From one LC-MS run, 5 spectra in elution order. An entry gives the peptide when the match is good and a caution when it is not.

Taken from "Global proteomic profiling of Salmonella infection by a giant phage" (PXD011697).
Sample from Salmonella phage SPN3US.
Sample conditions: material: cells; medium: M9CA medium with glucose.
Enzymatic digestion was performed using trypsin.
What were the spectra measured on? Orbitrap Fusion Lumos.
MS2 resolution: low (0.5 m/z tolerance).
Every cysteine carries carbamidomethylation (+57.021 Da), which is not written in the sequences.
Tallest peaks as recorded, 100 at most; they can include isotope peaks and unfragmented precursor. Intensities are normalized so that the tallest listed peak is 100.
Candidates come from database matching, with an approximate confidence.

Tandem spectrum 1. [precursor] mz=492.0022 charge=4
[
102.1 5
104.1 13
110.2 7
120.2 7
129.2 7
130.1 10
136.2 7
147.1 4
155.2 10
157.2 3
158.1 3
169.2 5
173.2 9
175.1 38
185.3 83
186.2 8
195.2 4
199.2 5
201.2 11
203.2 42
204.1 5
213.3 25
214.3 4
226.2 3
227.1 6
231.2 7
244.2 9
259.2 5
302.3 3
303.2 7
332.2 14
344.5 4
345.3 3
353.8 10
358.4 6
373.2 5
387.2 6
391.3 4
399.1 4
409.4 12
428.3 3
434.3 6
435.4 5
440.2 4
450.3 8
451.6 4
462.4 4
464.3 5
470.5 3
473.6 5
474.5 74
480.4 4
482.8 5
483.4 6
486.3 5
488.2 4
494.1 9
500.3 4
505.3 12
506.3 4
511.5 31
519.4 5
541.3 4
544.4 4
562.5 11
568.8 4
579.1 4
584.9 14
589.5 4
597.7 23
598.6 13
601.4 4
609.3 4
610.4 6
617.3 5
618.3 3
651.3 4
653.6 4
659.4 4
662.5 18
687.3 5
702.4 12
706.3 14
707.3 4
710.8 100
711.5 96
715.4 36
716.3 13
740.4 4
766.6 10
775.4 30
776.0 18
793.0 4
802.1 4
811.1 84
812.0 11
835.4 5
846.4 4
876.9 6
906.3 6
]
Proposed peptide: LVMAEPEAHRDPLAMQR as its M+1 isotope
P(correct): 99%
Runners-up: nothing close
Order not shown by the fragments: L1-V2, E7-A8, R10-D11, P12-L13
Peak identities:
imm. M: 104.1
imm. H: 110.2
y1+: 175.1
a2+: 185.3
b2+: 213.3
y2+: 303.2
y3+: 434.3
y12+++: 474.5
y8++: 494.1
y4+: 505.3
y4+ isotope: 506.3
b5+: 544.4
y9++: 562.5
y15+++: 584.9
y10++ or b16+++: 597.7
y11++: 662.5
y12++: 710.8
y6+: 715.4
y6+ isotope: 716.3
y13++: 775.4
y14++: 811.1

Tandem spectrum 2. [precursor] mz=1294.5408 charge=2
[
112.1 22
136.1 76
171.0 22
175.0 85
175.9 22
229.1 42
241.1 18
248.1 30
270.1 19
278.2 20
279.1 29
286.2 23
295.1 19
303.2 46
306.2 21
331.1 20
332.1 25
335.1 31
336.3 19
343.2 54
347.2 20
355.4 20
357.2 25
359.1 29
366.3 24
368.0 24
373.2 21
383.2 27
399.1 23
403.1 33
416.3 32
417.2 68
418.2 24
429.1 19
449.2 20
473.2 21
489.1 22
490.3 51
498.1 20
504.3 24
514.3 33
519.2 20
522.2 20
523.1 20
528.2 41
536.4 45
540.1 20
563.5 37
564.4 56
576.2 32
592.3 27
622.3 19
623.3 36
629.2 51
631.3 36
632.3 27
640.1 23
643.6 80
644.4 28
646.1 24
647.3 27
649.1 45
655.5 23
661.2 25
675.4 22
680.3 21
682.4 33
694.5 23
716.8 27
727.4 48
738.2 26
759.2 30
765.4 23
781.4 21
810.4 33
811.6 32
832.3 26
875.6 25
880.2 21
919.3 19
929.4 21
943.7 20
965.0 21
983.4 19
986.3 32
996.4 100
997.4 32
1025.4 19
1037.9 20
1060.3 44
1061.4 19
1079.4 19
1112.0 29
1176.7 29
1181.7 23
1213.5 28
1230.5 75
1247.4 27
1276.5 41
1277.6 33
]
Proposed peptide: GLYDSCSSLDNEADGEM(ox)YFNKR as its M+1 isotope
P(correct): 90%
Runners-up: nothing close
Protein match: Putative helicase (SPN3US_0073, G5DEG6)
Order not shown by the fragments: G1-L2, Y3-D4, C6-L9, D10-D14, G15-M17
Peak identities:
imm. Y: 136.1
b2+: 171.0
y1+: 175.0
y2-NH3+: 286.2
y2+: 303.2
a3+: 306.2
y3-H2O+: 399.1
y3+: 417.2
y3+ isotope: 418.2
b4+: 449.2
b5+: 536.4
y4+: 564.4
y5+: 727.4
b9+: 983.4
y8+: 1060.3
y8+ isotope: 1061.4

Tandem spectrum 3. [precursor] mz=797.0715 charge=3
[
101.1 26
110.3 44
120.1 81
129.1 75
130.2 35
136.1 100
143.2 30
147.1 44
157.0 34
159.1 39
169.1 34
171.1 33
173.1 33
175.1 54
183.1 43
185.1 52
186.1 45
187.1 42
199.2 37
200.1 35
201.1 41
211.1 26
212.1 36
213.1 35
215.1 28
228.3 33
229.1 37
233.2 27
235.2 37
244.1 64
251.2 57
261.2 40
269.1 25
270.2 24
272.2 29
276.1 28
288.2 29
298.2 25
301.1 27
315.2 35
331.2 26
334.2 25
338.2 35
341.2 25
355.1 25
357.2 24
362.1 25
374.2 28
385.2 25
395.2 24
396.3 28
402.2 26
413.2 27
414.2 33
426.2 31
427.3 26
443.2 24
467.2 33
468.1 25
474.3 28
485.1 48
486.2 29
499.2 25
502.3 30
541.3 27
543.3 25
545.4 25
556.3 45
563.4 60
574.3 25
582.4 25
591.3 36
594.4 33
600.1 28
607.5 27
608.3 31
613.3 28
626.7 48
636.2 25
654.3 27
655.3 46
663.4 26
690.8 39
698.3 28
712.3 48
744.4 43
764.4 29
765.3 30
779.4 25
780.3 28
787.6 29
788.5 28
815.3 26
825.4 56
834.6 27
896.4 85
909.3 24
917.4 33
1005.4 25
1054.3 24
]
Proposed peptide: NPNNTIFTGTTALDLAGSVEQPK as its M+1 isotope
P(correct): 80%
Runners-up: nothing close
Peak identities:
imm. F: 120.1
y1-H2O+: 129.1
y1+: 147.1
b2+: 212.1
y2+: 244.1
b5+: 541.3
y5-H2O+: 582.4
y5+: 600.1
b6-H2O+: 636.2
b6+: 654.3
y7+: 744.4
b15++: 787.6
y8+: 815.3

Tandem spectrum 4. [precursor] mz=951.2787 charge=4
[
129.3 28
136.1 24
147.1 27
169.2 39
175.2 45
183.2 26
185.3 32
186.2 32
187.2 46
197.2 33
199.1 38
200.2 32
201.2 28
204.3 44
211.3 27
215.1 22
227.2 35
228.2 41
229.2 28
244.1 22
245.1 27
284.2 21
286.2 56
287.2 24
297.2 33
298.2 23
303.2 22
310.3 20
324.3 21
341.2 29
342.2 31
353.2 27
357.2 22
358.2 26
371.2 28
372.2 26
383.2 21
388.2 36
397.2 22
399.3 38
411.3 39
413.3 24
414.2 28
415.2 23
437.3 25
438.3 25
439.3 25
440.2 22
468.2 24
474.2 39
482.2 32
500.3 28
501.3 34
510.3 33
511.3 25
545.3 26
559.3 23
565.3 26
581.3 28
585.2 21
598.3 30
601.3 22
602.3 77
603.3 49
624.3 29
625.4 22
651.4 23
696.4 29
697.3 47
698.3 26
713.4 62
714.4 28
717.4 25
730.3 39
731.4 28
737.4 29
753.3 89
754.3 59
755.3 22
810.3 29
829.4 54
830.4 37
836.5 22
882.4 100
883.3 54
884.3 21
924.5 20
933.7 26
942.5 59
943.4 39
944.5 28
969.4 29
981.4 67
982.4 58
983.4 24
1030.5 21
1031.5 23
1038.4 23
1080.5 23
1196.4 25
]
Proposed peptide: GKIDPILVSDPAQVATM(ox)LAPVLTGNDLILVQGAGNVGK as its M+1 isotope
P(correct): 98%
Runners-up: nothing close
Order not shown by the fragments: G1-D4, P5-I6, S9-V14, A15-I28, G34-N35
Peak identities:
y1+: 147.1
y2+: 204.3
y3+: 303.2
b4-NH3+: 397.2
b4+: 414.2
y5+: 474.2
y6+: 545.3
y7+: 602.3
b6+: 624.3
b14++: 717.4
y8+: 730.3
b7+: 737.4
y9+: 829.4
y9+ isotope: 830.4
b8+: 836.5
y10+: 942.5
y10+ isotope: 943.4

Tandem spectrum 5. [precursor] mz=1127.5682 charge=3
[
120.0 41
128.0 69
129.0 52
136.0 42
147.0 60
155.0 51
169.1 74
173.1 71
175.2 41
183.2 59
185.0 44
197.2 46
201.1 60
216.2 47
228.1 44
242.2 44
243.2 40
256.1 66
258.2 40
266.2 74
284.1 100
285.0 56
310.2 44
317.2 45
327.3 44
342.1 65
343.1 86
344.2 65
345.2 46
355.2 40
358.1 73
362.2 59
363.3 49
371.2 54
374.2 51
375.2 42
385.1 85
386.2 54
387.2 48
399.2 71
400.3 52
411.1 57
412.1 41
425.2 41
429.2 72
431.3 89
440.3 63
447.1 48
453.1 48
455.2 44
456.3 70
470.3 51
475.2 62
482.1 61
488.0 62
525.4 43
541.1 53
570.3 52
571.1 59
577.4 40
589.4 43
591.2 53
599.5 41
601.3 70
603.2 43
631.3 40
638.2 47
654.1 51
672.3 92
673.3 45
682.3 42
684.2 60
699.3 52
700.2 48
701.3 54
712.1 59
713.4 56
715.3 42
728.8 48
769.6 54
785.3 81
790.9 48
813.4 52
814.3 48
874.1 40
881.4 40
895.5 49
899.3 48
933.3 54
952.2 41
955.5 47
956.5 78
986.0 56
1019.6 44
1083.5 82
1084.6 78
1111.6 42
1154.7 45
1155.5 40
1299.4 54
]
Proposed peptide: FIHGLFFAGQIN(deam)GTTGYEEAAAQGLLAGLNAAR as its M+1 isotope
P(correct): 70%
Runners-up: FIHGLFFAGQINGTTGYEEAAAQ(deam)GLLAGLNAAR as its M+1 isotope, probability 5%
Peak identities under the best match:
imm. F: 120.0
imm. Y: 136.0
y1+: 175.2
y2-H2O+ or b4++: 228.1
y3+: 317.2
y4+: 431.3
b4+: 455.2
y6+: 601.3
y7+: 672.3
y7+ isotope: 673.3
b6+: 715.3
y8+: 785.3
y10+: 955.5
y11+: 1083.5
y12+: 1154.7
y12+ isotope: 1155.5